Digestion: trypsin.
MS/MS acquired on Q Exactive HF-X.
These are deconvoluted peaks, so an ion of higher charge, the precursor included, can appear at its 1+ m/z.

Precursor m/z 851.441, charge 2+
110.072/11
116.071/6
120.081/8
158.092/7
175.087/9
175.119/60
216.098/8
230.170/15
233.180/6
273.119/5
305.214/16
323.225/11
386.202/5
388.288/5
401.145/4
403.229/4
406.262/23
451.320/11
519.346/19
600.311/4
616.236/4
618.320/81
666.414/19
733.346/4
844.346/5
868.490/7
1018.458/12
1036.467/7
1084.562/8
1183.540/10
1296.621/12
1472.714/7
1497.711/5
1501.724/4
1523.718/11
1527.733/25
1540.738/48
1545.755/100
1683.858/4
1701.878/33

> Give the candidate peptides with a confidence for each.
(tmtpro)-TIFW(ox)TDSQLDR, probable

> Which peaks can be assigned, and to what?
{"immonium F": 120.081, "y1-NH3": 158.092, "y1": 175.119, "int. SQ": 216.098, "y2-NH3": 273.119, "whole tag": 305.214, "y3-NH3": 386.202, "y3": 403.229, "b1": 406.262, "b2": 519.346, "y5-H2O": 600.311, "y5": 618.320, "b3": 666.414, "y6": 733.346, "b4": 868.490, "y8-H2O": 1018.458, "y8": 1036.467, "b6": 1084.562, "y9": 1183.540, "y10": 1296.621, "p": 1701.878}

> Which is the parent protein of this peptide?
Nidogen-1 (NID1, A0A9F2R418), residues 1034 to 1044.